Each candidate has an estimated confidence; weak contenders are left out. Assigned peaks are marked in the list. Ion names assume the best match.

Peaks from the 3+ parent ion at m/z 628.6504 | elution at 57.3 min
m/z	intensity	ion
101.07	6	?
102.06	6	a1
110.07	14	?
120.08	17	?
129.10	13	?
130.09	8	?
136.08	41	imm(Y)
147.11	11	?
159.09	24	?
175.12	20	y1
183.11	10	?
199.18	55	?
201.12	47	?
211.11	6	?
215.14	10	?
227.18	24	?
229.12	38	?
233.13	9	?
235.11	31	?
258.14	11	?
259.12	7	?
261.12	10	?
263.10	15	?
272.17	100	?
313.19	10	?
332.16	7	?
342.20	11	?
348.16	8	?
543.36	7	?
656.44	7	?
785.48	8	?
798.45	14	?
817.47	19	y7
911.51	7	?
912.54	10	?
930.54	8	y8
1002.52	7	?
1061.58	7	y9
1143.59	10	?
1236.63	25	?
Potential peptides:
1) EDLSSGYAMLGVMINKR (confidence 0.80)
Precursor neutral mass: 1882.929 Da

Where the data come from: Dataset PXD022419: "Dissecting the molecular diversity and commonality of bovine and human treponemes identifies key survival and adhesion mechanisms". Sample conditions: organism: Treponema pedis; material: cell pellet. Proteins were proteolysed with trypsin. Instrument: Q Exactive.